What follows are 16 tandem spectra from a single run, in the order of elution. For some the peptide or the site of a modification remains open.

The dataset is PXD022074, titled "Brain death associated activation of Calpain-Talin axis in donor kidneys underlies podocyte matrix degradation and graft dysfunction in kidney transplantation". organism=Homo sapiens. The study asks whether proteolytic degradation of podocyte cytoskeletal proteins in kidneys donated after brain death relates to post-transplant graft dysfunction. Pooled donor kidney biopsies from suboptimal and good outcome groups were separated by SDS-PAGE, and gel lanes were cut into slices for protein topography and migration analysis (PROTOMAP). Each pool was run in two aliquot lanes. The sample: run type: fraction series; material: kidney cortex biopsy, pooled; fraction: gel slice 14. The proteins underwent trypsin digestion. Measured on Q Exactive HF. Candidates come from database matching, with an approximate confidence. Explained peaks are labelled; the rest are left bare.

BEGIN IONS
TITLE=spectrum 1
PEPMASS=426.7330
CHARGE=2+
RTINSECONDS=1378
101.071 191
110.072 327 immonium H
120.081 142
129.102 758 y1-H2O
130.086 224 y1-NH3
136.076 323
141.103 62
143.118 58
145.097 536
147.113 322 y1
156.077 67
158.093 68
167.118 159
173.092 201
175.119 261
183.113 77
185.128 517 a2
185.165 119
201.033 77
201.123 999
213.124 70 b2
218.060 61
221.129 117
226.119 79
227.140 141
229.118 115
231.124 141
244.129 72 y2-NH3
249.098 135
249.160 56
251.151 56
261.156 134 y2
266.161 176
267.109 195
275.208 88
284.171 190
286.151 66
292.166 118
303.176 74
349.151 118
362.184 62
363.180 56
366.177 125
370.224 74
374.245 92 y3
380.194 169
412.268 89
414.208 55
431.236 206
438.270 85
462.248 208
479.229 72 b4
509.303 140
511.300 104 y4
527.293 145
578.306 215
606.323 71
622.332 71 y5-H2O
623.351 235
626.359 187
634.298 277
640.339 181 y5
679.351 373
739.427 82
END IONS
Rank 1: (ac)-AVEHINK, probability 0.85
Modifications: acetylation on the N-terminus
Theoretical neutral mass: 851.4501 Da
Precursor error: +1.6 ppm
Organism: Homo sapiens

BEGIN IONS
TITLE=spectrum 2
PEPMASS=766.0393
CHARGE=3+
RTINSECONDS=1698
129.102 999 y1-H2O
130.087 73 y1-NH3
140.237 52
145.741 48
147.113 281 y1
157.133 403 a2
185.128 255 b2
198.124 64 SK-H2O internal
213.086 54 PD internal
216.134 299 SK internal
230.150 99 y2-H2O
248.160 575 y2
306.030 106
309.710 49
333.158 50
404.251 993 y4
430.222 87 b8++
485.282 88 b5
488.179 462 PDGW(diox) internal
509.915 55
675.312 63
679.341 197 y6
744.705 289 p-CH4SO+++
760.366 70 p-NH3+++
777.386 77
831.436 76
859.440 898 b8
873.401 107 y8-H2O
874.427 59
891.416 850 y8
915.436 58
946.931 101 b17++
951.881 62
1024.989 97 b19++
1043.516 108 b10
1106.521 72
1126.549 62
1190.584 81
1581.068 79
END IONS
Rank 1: IASGRPYNPSM(ox)SKPDGW(diox)GVTK, probability 0.85
Modifications: oxidation on M11 and dioxidation on W17
Theoretical neutral mass: 2295.0954 Da
Precursor error: +0.3 ppm
Organism: Homo sapiens

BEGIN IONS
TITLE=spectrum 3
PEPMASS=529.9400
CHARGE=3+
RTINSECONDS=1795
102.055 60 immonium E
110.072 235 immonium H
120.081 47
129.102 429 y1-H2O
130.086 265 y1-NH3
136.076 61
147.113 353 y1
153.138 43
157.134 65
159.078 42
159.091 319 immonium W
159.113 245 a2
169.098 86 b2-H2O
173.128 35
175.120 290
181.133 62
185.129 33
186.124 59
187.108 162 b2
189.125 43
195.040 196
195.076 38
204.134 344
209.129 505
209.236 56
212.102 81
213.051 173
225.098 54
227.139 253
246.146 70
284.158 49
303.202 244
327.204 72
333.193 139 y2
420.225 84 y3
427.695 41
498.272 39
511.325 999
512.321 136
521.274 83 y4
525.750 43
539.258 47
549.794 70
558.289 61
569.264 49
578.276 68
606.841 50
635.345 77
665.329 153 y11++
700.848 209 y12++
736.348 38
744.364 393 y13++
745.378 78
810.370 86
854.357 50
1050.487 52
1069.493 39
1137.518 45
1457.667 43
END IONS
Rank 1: VSAGTDRHELTSWK via the M+1 peak, probability 0.99
Modifications: none
Theoretical neutral mass: 1585.7849 Da
Organism: Homo sapiens

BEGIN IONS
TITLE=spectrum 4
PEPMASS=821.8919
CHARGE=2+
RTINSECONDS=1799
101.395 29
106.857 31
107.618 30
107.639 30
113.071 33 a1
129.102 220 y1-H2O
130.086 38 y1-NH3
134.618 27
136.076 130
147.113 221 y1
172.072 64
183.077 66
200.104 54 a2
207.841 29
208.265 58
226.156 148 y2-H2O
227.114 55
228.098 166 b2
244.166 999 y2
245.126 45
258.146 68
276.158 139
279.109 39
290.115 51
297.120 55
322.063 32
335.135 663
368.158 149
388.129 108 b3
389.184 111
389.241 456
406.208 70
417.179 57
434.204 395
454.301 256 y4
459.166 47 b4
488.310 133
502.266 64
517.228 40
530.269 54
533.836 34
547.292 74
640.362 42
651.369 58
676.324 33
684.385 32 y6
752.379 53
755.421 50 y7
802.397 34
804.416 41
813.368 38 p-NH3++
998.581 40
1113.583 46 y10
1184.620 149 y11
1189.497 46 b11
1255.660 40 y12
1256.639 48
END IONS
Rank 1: (+26)-NSC(cam)AADDKATEPLPK, probability 0.85
Modifications: an acetaldehyde adduct on the N-terminus and carbamidomethylation on C3
Theoretical neutral mass: 1641.7668 Da
Precursor error: +1.5 ppm
Organism: Homo sapiens

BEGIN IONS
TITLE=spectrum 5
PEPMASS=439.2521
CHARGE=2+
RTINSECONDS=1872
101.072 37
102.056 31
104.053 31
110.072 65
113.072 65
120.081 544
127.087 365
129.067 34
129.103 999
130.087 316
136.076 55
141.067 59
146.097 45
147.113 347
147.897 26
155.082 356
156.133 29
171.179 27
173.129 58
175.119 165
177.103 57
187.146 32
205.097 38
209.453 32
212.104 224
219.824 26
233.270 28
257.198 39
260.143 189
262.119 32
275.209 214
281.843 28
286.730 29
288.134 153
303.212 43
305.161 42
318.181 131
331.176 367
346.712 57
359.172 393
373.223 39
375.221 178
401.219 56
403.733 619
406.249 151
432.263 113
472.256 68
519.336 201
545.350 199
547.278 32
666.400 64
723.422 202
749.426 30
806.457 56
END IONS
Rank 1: none found

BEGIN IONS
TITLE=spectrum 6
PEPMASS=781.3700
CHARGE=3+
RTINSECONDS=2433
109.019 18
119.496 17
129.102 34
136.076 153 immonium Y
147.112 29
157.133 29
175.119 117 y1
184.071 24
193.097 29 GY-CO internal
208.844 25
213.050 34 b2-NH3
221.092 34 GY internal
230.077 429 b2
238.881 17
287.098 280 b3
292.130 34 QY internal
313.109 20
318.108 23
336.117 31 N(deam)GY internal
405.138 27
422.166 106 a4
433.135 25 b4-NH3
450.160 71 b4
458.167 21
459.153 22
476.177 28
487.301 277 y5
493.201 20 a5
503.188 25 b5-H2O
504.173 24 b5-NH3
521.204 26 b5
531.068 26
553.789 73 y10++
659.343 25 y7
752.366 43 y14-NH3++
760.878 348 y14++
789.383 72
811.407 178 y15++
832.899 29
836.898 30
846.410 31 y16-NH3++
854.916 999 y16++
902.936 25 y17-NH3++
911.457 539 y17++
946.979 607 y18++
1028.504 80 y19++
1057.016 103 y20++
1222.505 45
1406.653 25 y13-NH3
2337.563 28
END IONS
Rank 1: NN(deam)GYAISTPTSEQYRGDGIAAR, probability 0.85 / N(deam)NGYAISTPTSEQYRGDGIAAR, probability 0.10
Modifications: deamidation on N2
Theoretical neutral mass: 2341.0935 Da
Precursor error: -2.3 ppm
Organism: Homo sapiens

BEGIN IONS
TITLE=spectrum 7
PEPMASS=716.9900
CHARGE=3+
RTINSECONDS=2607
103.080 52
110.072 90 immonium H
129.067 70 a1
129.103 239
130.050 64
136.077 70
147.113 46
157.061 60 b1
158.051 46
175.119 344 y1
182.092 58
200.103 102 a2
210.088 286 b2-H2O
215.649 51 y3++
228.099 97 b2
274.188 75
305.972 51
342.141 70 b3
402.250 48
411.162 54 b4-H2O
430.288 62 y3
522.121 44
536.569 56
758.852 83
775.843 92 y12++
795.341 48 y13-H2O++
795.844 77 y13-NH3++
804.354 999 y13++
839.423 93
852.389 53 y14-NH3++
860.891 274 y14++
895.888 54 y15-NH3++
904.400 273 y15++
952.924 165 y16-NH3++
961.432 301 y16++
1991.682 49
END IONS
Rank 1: (ac)-NANSLGGGFHC(cam)WTC(cam)DVRR, probability 0.40

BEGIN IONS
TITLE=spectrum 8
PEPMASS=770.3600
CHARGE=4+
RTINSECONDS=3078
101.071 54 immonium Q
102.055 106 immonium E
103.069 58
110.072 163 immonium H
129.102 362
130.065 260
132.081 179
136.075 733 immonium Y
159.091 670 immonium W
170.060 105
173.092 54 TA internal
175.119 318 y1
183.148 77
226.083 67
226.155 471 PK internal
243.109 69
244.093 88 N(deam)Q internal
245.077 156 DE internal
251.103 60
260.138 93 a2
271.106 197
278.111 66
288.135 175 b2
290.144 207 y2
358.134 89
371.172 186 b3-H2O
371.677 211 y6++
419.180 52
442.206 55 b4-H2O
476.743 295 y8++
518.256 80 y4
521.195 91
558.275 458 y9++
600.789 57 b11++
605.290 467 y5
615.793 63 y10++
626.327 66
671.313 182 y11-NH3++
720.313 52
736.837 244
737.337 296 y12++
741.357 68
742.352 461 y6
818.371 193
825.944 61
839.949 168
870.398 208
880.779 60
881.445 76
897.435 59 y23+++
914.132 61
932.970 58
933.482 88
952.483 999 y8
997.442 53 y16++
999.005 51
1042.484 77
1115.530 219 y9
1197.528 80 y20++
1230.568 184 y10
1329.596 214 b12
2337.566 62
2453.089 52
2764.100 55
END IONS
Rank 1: WTTAPKPTMADELYN(deam)QDYPIHSVEDR, probability 0.30 / WTTAPKPTMADELYNQDYPIHSVEDR via the M+1 peak, probability 0.10 / WTTAPKPTMADELYNQ(deam)DYPIHSVEDR, probability 0.10

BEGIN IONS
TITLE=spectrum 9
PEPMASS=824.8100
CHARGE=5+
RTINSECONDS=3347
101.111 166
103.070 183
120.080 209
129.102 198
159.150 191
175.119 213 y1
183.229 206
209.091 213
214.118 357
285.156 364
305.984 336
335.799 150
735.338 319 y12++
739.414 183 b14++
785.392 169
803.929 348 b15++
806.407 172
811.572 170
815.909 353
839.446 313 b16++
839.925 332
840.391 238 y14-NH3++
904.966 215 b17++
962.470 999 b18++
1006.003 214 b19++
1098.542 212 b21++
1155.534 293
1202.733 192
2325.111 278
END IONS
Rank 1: RPGASLELSPERLAEAMDSGQN(deam)LQVSC(cam)LNAEQNQHLR, probability 0.25 / RPGASLELSPERLAEAMDSGQNLQVSC(cam)LNAEQN(deam)QHLR, probability 0.20 / RPGASLELSPERLAEAMDSGQNLQVSC(cam)LN(deam)AEQNQHLR, probability 0.15 / RPGASLELSPERLAEAMDSGQNLQVSC(cam)LNAEQNQHLR via the M+1 peak, probability 0.10

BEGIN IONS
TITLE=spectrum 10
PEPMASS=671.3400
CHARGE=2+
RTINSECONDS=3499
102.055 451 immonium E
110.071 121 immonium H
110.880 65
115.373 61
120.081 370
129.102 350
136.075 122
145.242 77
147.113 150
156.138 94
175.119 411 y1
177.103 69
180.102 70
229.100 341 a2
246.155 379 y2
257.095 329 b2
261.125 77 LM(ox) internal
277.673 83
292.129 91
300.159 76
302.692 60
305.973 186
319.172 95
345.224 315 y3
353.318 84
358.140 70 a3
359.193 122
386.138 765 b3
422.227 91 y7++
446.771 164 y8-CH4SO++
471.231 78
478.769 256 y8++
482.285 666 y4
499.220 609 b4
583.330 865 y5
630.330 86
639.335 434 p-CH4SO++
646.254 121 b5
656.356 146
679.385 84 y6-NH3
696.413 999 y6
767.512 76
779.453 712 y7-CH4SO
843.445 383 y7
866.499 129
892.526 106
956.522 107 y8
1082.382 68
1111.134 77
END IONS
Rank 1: C(pyrocam)LELM(ox)LTHVAR, probability 0.75

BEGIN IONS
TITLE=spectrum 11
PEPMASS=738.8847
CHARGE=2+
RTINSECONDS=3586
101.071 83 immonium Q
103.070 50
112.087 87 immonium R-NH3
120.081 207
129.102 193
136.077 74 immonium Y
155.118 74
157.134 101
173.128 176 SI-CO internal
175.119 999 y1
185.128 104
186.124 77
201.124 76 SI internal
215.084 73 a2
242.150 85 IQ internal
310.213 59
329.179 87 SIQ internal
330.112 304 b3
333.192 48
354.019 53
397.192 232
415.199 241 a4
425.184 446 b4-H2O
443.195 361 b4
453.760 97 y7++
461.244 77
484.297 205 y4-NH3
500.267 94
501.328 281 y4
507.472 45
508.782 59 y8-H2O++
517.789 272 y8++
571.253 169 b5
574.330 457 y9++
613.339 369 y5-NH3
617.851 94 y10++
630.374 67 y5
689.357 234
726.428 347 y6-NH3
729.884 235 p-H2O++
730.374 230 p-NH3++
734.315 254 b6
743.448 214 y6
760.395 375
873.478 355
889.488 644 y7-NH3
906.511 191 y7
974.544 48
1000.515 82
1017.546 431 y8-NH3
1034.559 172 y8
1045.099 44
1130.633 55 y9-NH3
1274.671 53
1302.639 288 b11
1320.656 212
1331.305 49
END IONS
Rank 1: C(pyrocam)VSIQYLEAVRR, probability 0.70

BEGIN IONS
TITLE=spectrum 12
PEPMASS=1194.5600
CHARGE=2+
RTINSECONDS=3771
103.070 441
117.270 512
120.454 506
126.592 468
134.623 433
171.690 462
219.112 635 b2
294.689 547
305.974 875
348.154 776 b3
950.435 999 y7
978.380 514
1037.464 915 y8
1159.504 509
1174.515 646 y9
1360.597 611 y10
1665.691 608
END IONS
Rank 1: FAELVYTGFWHSPE(me)C(cam)EFVR, probability 0.20 / FAELVYTGFWHSPEC(cam)E(me)FVR, probability 0.20

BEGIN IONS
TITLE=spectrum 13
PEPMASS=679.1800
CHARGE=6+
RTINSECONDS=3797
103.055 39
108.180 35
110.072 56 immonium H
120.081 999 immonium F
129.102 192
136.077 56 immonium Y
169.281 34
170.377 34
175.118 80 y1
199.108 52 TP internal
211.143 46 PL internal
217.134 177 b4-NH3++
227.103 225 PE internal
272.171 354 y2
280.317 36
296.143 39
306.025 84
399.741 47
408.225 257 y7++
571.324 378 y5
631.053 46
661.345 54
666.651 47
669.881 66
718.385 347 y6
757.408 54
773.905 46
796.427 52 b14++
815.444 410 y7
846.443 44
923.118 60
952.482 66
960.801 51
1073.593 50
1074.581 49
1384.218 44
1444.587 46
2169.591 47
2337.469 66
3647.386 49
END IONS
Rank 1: LKAHLMSQPLAYHTPDC(cam)NKQGFIDLPEFPFGLEPR via the M+3 peak, probability 0.50 / LKAHLMSQPLAYHTPDC(cam)N(deam)KQGFIDLPEFPFGLEPR via the M+2 peak, probability 0.10

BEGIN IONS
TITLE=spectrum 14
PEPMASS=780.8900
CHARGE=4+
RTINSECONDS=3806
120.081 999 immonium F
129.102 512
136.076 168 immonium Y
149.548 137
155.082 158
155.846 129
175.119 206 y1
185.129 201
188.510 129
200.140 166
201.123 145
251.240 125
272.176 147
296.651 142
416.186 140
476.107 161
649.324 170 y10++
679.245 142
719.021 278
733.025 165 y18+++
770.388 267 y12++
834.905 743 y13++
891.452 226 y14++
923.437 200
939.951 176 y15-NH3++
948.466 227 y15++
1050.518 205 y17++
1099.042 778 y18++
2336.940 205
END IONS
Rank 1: YKGQEAFVPGFNIEELLPERTAEYYR via the M+1 peak, probability 0.75 / YKGQ(deam)EAFVPGFNIEELLPERTAEYYR, probability 0.15
Organism: Homo sapiens

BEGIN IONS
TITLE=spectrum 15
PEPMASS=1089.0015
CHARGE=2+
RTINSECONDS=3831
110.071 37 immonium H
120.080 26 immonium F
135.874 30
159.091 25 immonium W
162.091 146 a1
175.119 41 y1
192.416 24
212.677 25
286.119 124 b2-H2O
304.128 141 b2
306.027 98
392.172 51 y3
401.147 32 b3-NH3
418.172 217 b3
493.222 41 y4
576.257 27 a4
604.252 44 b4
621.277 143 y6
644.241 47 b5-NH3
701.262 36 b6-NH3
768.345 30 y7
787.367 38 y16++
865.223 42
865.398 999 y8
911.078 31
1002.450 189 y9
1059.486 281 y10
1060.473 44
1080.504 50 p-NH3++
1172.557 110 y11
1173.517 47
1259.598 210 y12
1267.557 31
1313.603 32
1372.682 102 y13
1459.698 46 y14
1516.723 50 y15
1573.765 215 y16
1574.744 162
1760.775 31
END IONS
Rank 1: (ac)-FNNWGGSLSLGHPFGATGC(cam)R, probability 0.70

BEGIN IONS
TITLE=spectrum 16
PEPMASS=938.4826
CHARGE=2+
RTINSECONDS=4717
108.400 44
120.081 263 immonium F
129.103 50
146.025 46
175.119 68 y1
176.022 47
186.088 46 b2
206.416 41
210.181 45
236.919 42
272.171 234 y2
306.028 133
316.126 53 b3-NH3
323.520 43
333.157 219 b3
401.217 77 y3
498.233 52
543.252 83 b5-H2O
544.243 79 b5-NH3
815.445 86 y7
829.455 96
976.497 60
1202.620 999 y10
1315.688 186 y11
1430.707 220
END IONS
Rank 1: QGFIDLPE(me)FPFGLEPR, probability 0.75 / QGFIDLPEFPFGLE(me)PR, probability 0.05